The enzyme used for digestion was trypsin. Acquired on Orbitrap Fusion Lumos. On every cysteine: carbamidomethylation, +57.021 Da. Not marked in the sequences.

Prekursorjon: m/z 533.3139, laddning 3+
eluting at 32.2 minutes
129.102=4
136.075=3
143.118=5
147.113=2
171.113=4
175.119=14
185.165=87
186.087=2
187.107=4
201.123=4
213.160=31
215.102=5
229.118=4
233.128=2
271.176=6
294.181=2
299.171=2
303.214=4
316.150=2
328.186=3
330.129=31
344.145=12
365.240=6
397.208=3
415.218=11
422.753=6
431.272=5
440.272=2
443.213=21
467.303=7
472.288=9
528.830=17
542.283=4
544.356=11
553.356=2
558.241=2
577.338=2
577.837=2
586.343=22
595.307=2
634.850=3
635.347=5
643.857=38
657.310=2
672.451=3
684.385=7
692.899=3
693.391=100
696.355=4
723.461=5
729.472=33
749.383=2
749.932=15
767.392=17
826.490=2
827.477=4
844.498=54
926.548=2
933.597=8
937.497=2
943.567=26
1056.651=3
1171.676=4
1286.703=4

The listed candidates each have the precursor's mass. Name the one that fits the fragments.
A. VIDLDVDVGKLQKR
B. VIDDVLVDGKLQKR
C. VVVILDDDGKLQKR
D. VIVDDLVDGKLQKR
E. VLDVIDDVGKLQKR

D
b and y ions matched to peaks: 13 for A, 19 for B, 10 for C, 21 for D and 15 for E.

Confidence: firm, 99%
Annotated peaks: y1+ = 175.119; y2+ = 303.214; y3+ = 431.272; y4+ = 544.356; y5+ = 672.451; y6+ = 729.472; y6++ = 365.240; y7+ = 844.498; y7++ = 422.753; y8+ = 943.567; y8++ = 472.288; y9+ = 1056.651; y9++ = 528.830; y10+ = 1171.676; y10++ = 586.343; y11+ = 1286.703; y11++ = 643.857; y12++ = 693.391; y13++ = 749.932; b2+ = 213.160; b5+ = 542.283; y7-H2O+ = 826.490; y7-NH3+ = 827.477; y8-NH3+ = 926.548; y10-H2O++ = 577.338; y11-H2O++ = 634.850; y11-NH3++ = 635.347; y12-H2O++ = 684.385; a2+ = 185.165; VD-CO internal = 187.107; DL-CO internal = 201.123; VD internal = 215.102; DL internal = 229.118; IVD internal = 328.186; VDD internal = 330.129; DDL internal = 344.145; IVDD internal = 443.213; y10-H2O++ 13C = 577.837
Probable co-eluting peptide: TPYTTVPLGIIHKR (3+), giving y3+ = 440.272; y4+ = 553.356; y6+ = 723.461; y8+ = 933.597